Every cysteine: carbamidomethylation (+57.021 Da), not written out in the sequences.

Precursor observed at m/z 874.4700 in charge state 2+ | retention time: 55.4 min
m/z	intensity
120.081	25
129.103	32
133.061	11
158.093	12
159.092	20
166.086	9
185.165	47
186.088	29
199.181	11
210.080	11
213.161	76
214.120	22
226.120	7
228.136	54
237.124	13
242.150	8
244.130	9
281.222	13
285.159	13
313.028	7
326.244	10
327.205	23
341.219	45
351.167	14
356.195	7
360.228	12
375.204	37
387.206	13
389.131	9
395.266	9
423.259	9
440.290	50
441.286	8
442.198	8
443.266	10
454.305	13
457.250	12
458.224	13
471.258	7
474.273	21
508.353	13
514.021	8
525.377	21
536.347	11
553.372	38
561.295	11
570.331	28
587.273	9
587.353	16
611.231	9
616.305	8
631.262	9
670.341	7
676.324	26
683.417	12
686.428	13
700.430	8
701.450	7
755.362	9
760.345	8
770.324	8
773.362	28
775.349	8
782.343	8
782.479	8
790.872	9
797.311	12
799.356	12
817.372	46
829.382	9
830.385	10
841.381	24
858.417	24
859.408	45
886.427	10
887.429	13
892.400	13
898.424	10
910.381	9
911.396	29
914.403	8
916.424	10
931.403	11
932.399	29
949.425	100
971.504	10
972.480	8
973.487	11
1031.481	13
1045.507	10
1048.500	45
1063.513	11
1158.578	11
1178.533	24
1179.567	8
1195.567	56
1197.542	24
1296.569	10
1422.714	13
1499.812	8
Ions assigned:
| m/z | ion |
|---|---|
| 133.061 | y1+ |
| 561.295 | y5+ |
| 676.324 | y6+ |
| 892.400 | y8+ |
| 949.425 | y9+ |
| 1048.500 | y10+ |
| 1195.567 | y11+ |
| 1422.714 | y13+ |
| 213.161 | b2+ |
| 326.244 | b3+ |
| 440.290 | b4+ |
| 553.372 | b5+ |
| 700.430 | b6+ |
| 214.120 | y2-H2O+ |
| 931.403 | y9-H2O+ |
| 932.399 | y9-NH3+ |
| 1031.481 | y10-NH3+ |
| 1178.533 | y11-NH3+ |
| 423.259 | b4-NH3+ |
| 536.347 | b5-NH3+ |
| 683.417 | b6-NH3+ |
| 782.479 | b7-NH3+ |
| 185.165 | a2+ |
| 525.377 | a5+ |
| 341.219 | internal-LIN |
| 360.228 | internal-LFV |
| 375.204 | internal-NLF |
| 389.131 | internal-GTDD |
| 454.305 | internal-LINL |
| 474.273 | internal-NLFV |
| 120.081 | imm F |
Peptide: VLINLFVGTDDKNSVN - 99%
Elemental formula: C77H126N20O26 | Calculated mass: 1746.9152 Da | Error: +5.9 ppm | Bonds covered: 10 of 15 | Protein match: Neprilysin (MME, P08473) | Position in protein: 199-214 | Species: Homo sapiens | Residues the ladder does not order: V1-L2, T9-D10, K12-V15

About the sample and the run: Material from Homo sapiens was analysed. Fragmentation | HCD.